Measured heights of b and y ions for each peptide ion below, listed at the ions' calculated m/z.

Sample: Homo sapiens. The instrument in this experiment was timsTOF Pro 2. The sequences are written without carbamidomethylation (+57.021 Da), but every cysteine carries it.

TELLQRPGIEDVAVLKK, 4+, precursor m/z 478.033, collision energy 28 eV
<pre>
- 231.098[73.4] b2
- 344.182[34.4] b3
- 388.292[45.3] y3
- 457.266[100.0] b4
- 487.360[68.8] y4
- 558.397[48.4] y5
- 657.466[15.6] y6
- 741.425[15.6] b6
- 772.493[76.6] y7
- 1137.626[17.2] b10
- 1168.694[32.8] y11
- 1252.653[15.6] b11
</pre>

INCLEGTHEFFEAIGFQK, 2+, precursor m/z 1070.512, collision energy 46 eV
<pre>
- 388.165[31.9] b3
- 422.240[30.6] y3
- 479.261[70.8] y4
- 630.292[100.0] b5
- 663.382[40.3] y6
- 925.420[75.0] b8
- 939.493[73.6] y8
- 1086.562[51.4] y9
- 1215.604[13.9] y10
- 1348.599[33.3] b11
- 1352.663[70.8] y11
- 1477.642[15.3] b12
- 1510.733[18.1] y13
</pre>

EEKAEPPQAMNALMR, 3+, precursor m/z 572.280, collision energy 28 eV
<pre>
- 306.159[43.6] y2
- 342.664[65.3] b6²⁺
- 368.186[10.9] y6²⁺
- 391.190[37.6] b7²⁺
- 419.243[47.5] y3
- 458.225[65.3] b4
- 490.281[50.5] y4
- 490.738[95.1] b9²⁺
- 516.260[51.5] y9²⁺
- 556.258[23.8] b10²⁺
- 564.786[75.2] y10²⁺
- 587.267[57.4] b5
- 604.324[65.3] y5
- 613.280[10.9] b11²⁺
- 629.308[10.9] y11²⁺
- 648.798[100.0] b12²⁺
- 684.320[40.6] b6
- 728.874[30.7] y13²⁺
- 735.364[70.3] y6
- 781.373[54.4] b7
- 806.401[74.3] y7
- 909.431[21.8] b8
- 934.460[10.9] y8
- 980.468[23.8] b9
- 1031.512[10.9] y9
- 1128.565[14.9] y10
</pre>

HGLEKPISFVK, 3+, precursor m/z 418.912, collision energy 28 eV
<pre>
- 195.088[100.0] b2
- 308.172[31.5] b3
- 331.685[52.2] b6²⁺
- 393.250[48.7] y3
- 431.743[54.1] b8²⁺
- 437.214[18.9] b4
- 480.282[68.5] y4
- 565.309[64.8] b5
- 593.366[19.8] y5
- 690.419[38.7] y6
</pre>

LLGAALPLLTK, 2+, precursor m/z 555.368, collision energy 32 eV
<pre>
- 227.175[27.3] b2
- 248.160[19.0] y2
- 355.234[10.7] b4
- 361.245[47.7] y3
- 426.271[10.7] b5
- 474.329[5.1] y4
- 571.381[56.5] y5
- 636.408[39.8] b7
- 684.465[27.8] y6
- 749.492[11.1] b8
- 755.503[32.4] y7
- 826.540[29.2] y8
- 883.561[100.0] y9
- 996.645[13.4] y10
</pre>

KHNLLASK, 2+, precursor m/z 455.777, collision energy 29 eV
<pre>
- 234.145[89.1] y2
- 305.182[87.5] y3
- 380.204[100.0] b3
- 418.266[59.4] y4
- 493.288[51.6] b4
- 531.350[57.8] y5
- 645.393[34.4] y6
- 677.409[50.0] b6
- 764.441[56.2] b7
- 782.452[59.4] y7
</pre>

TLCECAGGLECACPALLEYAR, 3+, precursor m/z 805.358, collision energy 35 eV
<pre>
- 409.219[61.2] y3
- 466.764[100.0] y8²⁺
- 504.212[75.0] b4
- 538.262[27.5] y4
- 546.779[26.2] y9²⁺
- 651.346[60.0] y5
- 662.313[26.2] y11²⁺
- 664.243[13.7] b5
- 735.280[61.2] b6
- 764.430[68.8] y6
- 835.467[31.2] y7
- 849.323[53.8] b8
- 932.520[60.0] y8
- 962.407[55.0] b9
- 1091.450[28.8] b10
- 1092.551[31.2] y9
- 1163.588[27.5] y10
- 1323.618[65.0] y11
</pre>

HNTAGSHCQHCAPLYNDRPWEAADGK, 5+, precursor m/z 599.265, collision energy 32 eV
<pre>
- 497.201[76.1] b9²⁺
- 515.259[20.9] y9²⁺
- 565.731[58.2] b10²⁺
- 590.278[52.2] y6
- 711.326[98.5] y12²⁺
- 993.396[37.3] b9
- 1029.511[14.9] y9
- 1130.454[100.0] b10
- 1144.538[91.1] y10
</pre>

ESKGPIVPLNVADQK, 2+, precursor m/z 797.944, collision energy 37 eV
<pre>
- 390.198[62.0] y3
- 402.198[49.4] b4
- 461.235[51.9] y4
- 612.335[26.6] b6
- 711.404[86.1] b7
- 884.484[63.3] y8
- 1193.689[100.0] y11
- 1250.710[25.3] y12
- 1320.716[57.0] b13
- 1448.774[58.3] b14
</pre>

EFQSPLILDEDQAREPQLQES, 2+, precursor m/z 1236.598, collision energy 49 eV
<pre>
- 405.177[45.7] b3
- 476.235[67.1] y4
- 492.209[71.4] b4
- 701.346[14.3] y6
- 702.346[100.0] b6
- 815.430[14.3] b7
- 986.490[57.1] y8
- 1043.541[17.1] b9
- 1172.583[61.4] b10
- 1185.586[34.3] y10
- 1486.706[70.0] b13
- 1544.682[31.4] y13
- 1642.807[15.7] b14
- 1657.766[65.7] y14
</pre>

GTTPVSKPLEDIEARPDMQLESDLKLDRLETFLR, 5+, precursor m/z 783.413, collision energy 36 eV
<pre>
- 467.777[14.3] y7²⁺
- 581.833[30.0] y9²⁺
- 645.880[62.8] y10²⁺
- 671.372[100.0] b7
- 803.452[15.7] y13²⁺
- 867.973[64.3] y14²⁺
- 924.515[78.6] y15²⁺
- 969.485[14.3] b18²⁺
- 1033.515[72.9] b19²⁺
- 1054.064[65.7] y17²⁺
- 1154.578[32.9] b21²⁺
</pre>

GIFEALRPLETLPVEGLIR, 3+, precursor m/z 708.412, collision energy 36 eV
<pre>
- 171.113[7.6] b2
- 288.203[3.6] y2
- 294.179[2.1] y5²⁺
- 318.181[9.4] b3
- 392.240[22.3] y7²⁺
- 394.227[10.5] b7²⁺
- 401.287[11.0] y3
- 447.224[7.1] b4
- 448.782[9.8] y8²⁺
- 458.309[24.0] y4
- 499.295[2.8] b9²⁺
- 518.261[3.8] b5
- 563.816[10.4] b10²⁺
- 563.827[2.1] y10²⁺
- 587.351[26.9] y5
- 614.340[11.6] b11²⁺
- 631.345[1.0] b6
- 668.895[2.2] y12²⁺
- 686.420[17.5] y6
- 719.409[6.1] b13²⁺
- 746.946[5.5] y13²⁺
- 783.472[100.0] y7
- 787.446[19.7] b7
- 803.488[11.4] y14²⁺
- 839.007[16.7] y15²⁺
- 896.556[10.4] y8
- 903.528[8.8] y16²⁺
- 918.517[1.0] b17²⁺
- 977.062[10.4] y17²⁺
- 997.583[8.4] b9
- 997.604[10.5] y9
- 1126.625[1.0] b10
- 1126.647[4.6] y10
- 1227.673[16.1] b11
- 1239.731[2.5] y11
- 1336.783[4.5] y12
- 1340.757[8.2] b12
</pre>

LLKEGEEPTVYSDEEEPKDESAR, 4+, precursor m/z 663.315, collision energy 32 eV
<pre>
- 227.175[51.9] b2
- 448.740[86.5] b8²⁺
- 462.231[35.6] y4
- 577.258[10.6] y5
- 595.270[29.8] y10²⁺
- 670.377[71.1] b6
- 696.300[78.9] y12²⁺
- 777.831[100.0] y13²⁺
- 799.420[39.4] b7
- 802.405[26.0] y7
- 827.366[71.1] y14²⁺
- 926.416[43.3] y16²⁺
- 997.520[9.6] b9
- 1060.491[9.6] y9
- 1391.592[12.5] y12
</pre>